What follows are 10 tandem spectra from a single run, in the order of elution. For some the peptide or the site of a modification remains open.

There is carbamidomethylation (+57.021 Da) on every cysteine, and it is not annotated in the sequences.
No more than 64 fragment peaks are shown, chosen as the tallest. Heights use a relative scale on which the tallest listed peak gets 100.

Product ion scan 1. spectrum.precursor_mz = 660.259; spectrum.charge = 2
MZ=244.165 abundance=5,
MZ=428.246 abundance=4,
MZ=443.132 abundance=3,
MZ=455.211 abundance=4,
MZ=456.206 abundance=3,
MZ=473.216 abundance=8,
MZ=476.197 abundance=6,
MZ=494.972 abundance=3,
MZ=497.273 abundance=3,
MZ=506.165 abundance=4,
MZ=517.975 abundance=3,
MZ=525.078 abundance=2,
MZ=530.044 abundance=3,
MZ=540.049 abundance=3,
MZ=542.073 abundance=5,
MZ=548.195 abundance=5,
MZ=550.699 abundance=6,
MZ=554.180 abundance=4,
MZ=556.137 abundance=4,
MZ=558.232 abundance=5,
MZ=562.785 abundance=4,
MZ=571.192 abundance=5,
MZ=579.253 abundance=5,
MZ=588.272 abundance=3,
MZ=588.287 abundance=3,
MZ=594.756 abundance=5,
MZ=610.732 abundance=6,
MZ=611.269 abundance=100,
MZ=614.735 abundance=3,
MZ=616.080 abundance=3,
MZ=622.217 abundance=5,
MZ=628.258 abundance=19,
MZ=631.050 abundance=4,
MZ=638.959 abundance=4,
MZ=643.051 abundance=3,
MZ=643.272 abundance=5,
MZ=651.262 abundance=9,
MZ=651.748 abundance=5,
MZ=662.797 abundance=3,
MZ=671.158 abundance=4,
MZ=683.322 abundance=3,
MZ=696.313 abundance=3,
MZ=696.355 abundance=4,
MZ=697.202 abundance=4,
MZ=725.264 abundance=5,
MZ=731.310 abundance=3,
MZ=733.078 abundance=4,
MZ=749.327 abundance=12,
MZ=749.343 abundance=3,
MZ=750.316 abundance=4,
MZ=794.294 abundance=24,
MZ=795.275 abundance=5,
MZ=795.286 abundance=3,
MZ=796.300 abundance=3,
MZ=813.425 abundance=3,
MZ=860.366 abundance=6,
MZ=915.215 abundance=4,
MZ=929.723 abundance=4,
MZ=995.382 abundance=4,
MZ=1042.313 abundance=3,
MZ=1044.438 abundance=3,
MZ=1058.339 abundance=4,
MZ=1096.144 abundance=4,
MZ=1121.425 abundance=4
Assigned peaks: 244.165 y2 | 428.246 y4 | 443.132 b3 | 473.216 b4-H3PO4 | 497.273 y5-H3PO4 | 506.165 internal PGS(+79.97)PS | 571.192 b4 | 611.269 p-H3PO4(2+) | 628.258 p-CH4SO(2+) | 651.262 p-H2O(2+) | 651.748 p-NH3(2+) | 725.264 b6 | 731.310 y7-H2O | 749.327 y7 | 794.294 b7-H3PO4 | 860.366 y8-NH3 | 1058.339 b9-H2O
Candidate peptides:
1. KM(+15.99)S(+79.97)QPGS(+79.97)PSPK (99%)
Modified residues: oxidation on M2, phosphorylation on S3 and phosphorylation on S7
Formula: C48H84N14O23P2S
Share of listed intensity explained: 55%
Observed mass: 1318.503 Da

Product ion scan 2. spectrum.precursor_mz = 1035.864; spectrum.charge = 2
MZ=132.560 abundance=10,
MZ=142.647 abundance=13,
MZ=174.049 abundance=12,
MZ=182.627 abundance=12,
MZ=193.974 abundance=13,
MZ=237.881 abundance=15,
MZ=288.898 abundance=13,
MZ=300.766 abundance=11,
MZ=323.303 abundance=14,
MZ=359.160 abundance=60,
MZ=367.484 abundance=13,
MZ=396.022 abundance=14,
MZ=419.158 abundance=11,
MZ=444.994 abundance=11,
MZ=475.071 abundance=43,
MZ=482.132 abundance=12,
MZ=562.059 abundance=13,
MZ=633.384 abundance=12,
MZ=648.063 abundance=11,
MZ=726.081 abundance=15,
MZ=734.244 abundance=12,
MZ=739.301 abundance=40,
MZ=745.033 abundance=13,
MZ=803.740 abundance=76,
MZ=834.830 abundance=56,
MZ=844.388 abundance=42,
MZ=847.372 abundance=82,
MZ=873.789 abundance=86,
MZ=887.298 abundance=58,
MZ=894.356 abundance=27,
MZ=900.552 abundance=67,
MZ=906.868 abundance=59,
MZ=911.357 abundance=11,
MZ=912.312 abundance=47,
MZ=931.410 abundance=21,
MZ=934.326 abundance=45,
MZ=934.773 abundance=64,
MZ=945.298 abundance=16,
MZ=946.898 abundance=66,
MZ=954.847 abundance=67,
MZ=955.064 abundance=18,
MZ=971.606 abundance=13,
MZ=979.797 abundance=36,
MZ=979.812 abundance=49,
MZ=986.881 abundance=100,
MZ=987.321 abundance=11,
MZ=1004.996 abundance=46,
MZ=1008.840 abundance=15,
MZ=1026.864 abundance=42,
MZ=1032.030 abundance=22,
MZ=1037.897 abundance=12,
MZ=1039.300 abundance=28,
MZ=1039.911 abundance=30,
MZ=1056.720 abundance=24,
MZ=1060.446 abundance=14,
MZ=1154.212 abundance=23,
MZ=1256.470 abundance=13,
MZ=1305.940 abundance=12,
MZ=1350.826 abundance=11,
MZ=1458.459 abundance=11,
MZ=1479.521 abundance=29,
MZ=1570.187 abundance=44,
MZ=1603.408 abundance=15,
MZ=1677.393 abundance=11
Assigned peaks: 359.160 y3-NH3 | 844.388 b7 | 931.410 b8 | 986.881 p-H3PO4(2+) | 1026.864 p-H2O(2+) | 1060.446 b9
Candidate peptides:
1. RSDVQEESEGS(+79.97)DT(+79.97)DDNK (60%)
Observed mass: 2069.713 Da

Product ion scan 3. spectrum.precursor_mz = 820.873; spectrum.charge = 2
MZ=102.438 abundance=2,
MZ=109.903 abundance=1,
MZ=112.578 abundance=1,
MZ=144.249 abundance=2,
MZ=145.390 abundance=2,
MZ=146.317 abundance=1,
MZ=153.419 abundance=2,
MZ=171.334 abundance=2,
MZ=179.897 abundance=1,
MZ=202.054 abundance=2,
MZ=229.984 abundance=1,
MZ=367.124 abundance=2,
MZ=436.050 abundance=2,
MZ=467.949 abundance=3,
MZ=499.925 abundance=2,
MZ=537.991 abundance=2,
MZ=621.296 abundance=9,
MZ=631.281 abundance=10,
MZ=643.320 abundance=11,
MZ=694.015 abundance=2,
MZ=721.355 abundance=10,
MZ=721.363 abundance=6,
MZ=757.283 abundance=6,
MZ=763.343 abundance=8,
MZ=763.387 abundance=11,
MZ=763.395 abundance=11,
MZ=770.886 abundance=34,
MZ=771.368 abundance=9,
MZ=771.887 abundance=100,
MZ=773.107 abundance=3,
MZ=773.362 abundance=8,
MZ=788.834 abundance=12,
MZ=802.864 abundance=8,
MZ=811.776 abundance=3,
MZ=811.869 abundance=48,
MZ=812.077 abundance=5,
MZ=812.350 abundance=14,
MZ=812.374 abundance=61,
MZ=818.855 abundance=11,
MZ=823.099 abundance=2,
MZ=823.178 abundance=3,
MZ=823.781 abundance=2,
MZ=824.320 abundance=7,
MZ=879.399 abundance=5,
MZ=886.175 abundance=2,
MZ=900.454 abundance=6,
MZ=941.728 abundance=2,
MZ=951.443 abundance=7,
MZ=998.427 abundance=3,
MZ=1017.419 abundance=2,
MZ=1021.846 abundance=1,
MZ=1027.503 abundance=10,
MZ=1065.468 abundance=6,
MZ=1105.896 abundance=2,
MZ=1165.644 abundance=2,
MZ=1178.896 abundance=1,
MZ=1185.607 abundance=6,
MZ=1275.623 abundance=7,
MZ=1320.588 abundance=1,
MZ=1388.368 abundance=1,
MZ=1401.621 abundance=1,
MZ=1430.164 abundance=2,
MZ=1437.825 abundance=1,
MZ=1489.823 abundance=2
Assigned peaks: 621.296 y6 | 643.320 b6 | 771.887 p-H3PO4(2+) | 811.869 p-H2O(2+) | 812.350 p-NH3(2+) | 812.374 p-H2O(2+)+i | 900.454 y9-H3PO4 | 998.427 y9
Candidate peptides:
1. EAASQRPLS(+79.97)SSASNR (50%)
2. EAASQRPLSSSAS(+79.97)NR (5%)
Same sequence; the site is what is uncertain.
Observed mass: 1639.731 Da

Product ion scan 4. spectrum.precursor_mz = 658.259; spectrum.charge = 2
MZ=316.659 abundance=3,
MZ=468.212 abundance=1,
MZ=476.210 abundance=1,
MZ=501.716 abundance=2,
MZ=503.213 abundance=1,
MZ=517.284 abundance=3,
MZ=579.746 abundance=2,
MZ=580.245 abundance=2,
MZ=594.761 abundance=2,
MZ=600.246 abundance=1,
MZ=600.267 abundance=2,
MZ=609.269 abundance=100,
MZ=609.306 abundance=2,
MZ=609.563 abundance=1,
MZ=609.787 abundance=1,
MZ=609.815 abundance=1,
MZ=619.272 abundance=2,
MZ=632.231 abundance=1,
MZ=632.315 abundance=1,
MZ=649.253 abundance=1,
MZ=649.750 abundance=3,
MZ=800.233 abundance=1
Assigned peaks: 316.659 y5(2+) | 501.716 y8-H3PO4(2+) | 517.284 y4 | 609.269 p-H3PO4(2+) | 632.315 y5 | 649.253 p-H2O(2+) | 649.750 p-NH3(2+)
Candidate peptides:
1. SQS(+79.97)WDDRGER (60%)
2. S(+79.97)QSWDDRGER (30%)
Same sequence; the site is what is uncertain.
Observed mass: 1314.503 Da

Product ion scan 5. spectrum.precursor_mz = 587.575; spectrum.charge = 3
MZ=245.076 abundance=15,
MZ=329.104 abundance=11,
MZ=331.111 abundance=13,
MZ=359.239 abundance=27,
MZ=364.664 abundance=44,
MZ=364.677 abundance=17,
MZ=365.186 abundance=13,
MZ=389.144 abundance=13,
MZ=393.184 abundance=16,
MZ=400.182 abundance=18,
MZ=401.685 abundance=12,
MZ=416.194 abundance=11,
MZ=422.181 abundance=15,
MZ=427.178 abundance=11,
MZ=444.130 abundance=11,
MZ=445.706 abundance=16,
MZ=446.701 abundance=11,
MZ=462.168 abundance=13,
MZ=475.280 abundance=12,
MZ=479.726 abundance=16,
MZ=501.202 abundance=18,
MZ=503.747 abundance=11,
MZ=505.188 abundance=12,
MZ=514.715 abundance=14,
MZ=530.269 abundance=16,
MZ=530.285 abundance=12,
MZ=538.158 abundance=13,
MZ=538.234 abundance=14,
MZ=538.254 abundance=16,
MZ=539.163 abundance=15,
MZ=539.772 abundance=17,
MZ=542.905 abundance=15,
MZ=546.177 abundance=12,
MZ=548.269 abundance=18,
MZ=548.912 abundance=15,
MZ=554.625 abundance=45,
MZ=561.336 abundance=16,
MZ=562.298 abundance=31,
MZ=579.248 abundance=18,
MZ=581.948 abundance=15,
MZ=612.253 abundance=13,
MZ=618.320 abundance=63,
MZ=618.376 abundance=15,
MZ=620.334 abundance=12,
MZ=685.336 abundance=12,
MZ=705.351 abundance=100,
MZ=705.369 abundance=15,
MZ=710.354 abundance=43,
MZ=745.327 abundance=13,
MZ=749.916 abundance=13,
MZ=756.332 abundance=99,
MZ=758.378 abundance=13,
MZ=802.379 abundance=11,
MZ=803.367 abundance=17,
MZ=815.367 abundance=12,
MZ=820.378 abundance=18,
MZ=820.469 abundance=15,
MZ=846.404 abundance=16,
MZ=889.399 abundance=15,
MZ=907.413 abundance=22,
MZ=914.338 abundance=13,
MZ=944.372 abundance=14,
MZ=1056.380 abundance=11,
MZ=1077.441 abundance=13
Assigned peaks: 359.239 y3 | 401.685 y8-H2O(2+) | 416.194 b4 | 422.181 b9-H3PO4(2+) | 462.168 b9-H2O(2+) | 503.747 y10(2+) | 538.254 y11-H3PO4(2+) | 618.320 y6 | 705.351 y7 | 756.332 b8-H3PO4 | 802.379 y8-H2O | 803.367 y8-NH3 | 820.378 y8 | 889.399 y9-H2O | 907.413 y9 | 1056.380 b10
Candidate peptides:
1. DSGRGDS(+79.97)VSDSGSDALR (90%)
2. DS(+79.97)GRGDSVSDSGSDALR (5%)
Same sequence; the site is what is uncertain.
Modified residues: phosphorylation on S7
Formula: C63H106N23O34P
Share of listed intensity explained: 37%
Observed mass: 1759.703 Da

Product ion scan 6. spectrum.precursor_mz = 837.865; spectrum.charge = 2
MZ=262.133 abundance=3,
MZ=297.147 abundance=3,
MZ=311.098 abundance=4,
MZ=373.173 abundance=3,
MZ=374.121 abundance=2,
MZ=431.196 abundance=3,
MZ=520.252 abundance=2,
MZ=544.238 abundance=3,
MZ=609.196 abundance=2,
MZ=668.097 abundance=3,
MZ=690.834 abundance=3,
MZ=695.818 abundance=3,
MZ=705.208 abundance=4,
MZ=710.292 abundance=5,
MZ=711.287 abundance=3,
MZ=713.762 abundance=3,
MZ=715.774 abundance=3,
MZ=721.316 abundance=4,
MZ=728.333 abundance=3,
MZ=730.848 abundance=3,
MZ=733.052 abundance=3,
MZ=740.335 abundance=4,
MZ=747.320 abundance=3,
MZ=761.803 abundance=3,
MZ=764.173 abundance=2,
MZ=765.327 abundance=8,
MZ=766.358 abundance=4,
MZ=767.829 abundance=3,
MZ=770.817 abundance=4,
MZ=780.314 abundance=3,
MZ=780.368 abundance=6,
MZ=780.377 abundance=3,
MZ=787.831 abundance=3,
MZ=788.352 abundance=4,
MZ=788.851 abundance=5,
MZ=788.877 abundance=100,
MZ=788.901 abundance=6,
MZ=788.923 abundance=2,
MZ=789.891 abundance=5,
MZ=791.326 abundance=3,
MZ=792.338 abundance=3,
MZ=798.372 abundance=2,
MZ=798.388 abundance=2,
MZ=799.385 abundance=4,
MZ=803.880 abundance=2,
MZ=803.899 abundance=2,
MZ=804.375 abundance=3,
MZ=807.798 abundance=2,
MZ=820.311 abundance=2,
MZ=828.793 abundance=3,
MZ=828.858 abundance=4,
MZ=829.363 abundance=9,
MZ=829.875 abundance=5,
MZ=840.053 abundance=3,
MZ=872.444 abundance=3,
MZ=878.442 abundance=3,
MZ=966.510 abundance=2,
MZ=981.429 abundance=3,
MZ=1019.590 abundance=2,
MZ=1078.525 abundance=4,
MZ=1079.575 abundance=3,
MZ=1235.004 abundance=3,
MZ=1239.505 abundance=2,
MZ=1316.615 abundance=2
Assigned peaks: 373.173 y3-H2O | 374.121 internal EED | 431.196 y8-NH3(2+) | 710.292 b6 | 715.774 y13-NH3(2+) | 747.320 y7-H2O | 765.327 y7 | 788.877 p-H3PO4(2+) | 828.858 p-H2O(2+) | 829.363 p-NH3(2+) | 981.429 b9 | 1078.525 y10
Candidate peptides:
1. RASS(+79.97)DLSIASSEEDK (60%)
2. RAS(+79.97)SDLSIASSEEDK (30%)
Same sequence; the site is what is uncertain.
Observed mass: 1673.715 Da

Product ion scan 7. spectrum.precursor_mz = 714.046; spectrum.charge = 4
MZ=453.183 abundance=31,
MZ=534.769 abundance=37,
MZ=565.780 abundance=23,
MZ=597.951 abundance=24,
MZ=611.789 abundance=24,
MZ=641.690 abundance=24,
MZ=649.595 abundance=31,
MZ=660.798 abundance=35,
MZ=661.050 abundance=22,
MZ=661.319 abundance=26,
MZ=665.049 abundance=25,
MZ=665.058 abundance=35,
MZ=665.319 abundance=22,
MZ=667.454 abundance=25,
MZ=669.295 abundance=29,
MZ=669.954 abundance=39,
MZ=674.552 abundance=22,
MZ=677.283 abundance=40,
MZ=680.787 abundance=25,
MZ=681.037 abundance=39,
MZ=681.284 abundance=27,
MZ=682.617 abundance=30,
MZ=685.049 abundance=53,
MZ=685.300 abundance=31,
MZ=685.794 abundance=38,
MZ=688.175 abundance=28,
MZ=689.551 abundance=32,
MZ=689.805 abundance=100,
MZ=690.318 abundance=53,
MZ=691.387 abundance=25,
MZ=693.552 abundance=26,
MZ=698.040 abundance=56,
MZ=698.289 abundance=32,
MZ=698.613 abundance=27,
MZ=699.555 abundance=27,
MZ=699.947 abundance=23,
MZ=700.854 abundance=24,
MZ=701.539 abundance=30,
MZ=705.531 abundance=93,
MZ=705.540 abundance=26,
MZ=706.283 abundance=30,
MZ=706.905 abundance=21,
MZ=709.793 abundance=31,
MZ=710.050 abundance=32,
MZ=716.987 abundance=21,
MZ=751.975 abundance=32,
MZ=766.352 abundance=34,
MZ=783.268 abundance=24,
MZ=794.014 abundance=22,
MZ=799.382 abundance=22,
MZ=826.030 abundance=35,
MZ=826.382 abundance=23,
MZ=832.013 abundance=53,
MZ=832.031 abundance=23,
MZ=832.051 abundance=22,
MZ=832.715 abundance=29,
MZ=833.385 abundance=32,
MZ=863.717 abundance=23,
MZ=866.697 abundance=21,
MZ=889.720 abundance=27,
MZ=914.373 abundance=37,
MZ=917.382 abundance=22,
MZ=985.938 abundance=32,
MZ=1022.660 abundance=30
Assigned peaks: 689.551 p-H3PO4(4+) | 689.805 p-H3PO4(4+)+i | 698.040 p-CH4SO(4+) | 698.289 p-CH4SO(4+)+i | 709.793 p-NH3(4+)
Candidate peptides:
1. NM(+15.99)VDLVNTHHLHS(+79.97)S(+79.97)SDDEDDRLK (15%)
2. NM(+15.99)VDLVNTHHLHS(+79.97)SS(+79.97)DDEDDRLK (15%)
3. NM(+15.99)VDLVNTHHLHSS(+79.97)S(+79.97)DDEDDRLK (10%)
4. NM(+15.99)VDLVNT(+79.97)HHLHS(+79.97)SSDDEDDRLK (10%)
Same sequence; the site is what is uncertain.
Observed mass: 2852.155 Da

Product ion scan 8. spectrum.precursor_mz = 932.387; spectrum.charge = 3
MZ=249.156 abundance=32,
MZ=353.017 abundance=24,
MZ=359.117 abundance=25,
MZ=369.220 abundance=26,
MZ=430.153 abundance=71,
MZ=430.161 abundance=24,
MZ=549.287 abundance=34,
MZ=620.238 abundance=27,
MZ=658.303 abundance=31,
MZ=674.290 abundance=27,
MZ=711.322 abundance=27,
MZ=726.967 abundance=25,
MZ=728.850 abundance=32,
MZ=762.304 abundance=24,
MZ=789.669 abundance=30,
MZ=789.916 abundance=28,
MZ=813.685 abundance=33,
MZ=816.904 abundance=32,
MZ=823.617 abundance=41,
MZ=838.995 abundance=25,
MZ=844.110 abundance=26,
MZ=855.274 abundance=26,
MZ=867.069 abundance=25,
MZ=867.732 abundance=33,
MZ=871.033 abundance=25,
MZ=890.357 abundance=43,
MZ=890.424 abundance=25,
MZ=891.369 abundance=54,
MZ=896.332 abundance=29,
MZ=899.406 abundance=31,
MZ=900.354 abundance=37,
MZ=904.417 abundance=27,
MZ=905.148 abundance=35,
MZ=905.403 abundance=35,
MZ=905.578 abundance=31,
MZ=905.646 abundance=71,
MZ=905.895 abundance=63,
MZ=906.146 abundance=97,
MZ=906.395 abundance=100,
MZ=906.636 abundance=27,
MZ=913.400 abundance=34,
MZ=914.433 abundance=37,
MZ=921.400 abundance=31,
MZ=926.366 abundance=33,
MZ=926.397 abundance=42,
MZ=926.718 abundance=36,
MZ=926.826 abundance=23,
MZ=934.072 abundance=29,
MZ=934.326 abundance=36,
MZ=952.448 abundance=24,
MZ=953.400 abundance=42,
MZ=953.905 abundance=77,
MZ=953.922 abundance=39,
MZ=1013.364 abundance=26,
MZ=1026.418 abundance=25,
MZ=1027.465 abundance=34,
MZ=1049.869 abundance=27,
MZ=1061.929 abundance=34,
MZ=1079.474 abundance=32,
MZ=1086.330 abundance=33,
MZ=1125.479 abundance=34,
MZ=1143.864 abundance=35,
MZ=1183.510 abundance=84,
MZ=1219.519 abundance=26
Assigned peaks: none
Candidate peptides: no confident match
Observed mass: 2794.139 Da

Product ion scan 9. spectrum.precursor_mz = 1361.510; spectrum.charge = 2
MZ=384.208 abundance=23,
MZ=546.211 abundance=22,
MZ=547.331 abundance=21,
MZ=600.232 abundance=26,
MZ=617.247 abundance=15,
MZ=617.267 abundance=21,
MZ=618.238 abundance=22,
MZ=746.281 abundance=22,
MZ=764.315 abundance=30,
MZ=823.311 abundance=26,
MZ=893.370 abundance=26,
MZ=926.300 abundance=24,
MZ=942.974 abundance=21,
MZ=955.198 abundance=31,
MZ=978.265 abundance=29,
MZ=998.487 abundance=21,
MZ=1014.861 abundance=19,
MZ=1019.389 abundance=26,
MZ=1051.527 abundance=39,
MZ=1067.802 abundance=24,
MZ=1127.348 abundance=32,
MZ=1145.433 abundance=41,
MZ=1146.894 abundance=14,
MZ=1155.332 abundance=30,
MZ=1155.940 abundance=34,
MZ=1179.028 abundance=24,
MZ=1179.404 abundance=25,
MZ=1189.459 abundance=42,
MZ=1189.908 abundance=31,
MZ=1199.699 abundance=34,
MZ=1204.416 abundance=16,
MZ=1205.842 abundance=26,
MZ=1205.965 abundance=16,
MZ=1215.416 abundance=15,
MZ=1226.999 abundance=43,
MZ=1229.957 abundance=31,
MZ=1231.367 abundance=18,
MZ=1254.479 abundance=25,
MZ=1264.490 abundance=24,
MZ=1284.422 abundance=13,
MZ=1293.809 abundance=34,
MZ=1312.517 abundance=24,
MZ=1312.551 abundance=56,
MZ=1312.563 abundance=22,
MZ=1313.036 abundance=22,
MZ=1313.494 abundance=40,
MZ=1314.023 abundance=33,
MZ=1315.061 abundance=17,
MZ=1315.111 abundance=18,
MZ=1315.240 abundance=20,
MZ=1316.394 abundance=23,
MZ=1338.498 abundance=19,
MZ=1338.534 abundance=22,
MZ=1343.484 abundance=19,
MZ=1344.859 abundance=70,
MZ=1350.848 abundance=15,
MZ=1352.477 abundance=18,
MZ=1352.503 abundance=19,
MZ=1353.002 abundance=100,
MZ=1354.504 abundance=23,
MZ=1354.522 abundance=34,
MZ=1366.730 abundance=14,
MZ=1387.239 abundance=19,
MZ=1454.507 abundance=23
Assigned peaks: 546.211 b5 | 617.247 b6 | 764.315 b7 | 893.370 b8 | 1312.517 p-H3PO4(2+) | 1352.503 p-H2O(2+) | 1353.002 p-NH3(2+) | 1454.507 y12
Candidate peptides:
1. ETDEAAFEPDYNES(+79.97)DSESNVS(+79.97)VK (20%)
2. ETDEAAFEPDYNES(+79.97)DSES(+79.97)NVSVK (15%)
3. ETDEAAFEPDYNESDS(+79.97)ESNVS(+79.97)VK (10%)
4. ETDEAAFEPDYNES(+79.97)DS(+79.97)ESNVSVK (5%)
Same sequence; the site is what is uncertain.
Observed mass: 2721.005 Da

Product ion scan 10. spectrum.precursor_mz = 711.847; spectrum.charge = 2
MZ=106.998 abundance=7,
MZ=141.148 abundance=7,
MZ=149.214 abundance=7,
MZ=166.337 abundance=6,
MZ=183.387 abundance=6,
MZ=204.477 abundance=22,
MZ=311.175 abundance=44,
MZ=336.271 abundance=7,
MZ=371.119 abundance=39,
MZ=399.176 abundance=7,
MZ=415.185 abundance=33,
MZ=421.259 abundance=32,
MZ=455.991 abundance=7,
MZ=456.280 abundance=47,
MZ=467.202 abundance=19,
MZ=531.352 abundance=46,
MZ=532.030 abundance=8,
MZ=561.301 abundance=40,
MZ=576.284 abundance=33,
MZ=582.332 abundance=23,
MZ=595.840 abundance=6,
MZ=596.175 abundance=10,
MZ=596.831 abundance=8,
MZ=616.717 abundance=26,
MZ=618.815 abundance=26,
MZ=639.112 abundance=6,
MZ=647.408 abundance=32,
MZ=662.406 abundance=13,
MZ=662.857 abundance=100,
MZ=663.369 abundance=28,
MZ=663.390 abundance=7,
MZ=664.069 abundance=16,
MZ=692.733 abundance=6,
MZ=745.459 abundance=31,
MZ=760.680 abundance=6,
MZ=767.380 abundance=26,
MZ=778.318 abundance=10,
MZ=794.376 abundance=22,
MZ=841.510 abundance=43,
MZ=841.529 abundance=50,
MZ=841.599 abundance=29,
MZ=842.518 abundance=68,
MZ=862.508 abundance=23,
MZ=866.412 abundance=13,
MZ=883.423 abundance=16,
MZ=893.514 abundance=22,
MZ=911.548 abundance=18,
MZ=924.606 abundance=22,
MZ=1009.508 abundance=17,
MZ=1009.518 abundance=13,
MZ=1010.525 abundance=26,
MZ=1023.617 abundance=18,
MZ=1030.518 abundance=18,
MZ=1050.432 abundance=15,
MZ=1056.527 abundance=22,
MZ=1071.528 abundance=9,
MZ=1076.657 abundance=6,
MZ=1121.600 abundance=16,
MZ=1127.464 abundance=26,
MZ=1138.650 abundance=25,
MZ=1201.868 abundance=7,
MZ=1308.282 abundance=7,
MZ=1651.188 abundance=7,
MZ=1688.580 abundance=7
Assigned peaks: 311.175 internal PVN | 415.185 b4 | 421.259 y8(2+) | 531.352 y5 | 561.301 y10(2+) | 618.815 y11(2+) | 662.857 p-H3PO4(2+) | 794.376 b8-H3PO4 | 841.510 y8 | 1023.617 y10-H3PO4 | 1050.432 b10 | 1121.600 y10 | 1138.650 y11-H3PO4
Candidate peptides:
1. DADLS(+79.97)PVNASIIK (98%)
Modified residues: phosphorylation on S5
Formula: C58H100N15O24P
Share of listed intensity explained: 34%
Observed mass: 1421.679 Da

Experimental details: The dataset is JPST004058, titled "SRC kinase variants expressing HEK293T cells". The sample was obtained from Homo sapiens. Recorded for this sample: strain: HEK293T; material: cell lysate; extract: TiO2 phosphopeptide enrichment; genotype: GFP only (control). Digestion enzyme: trypsin.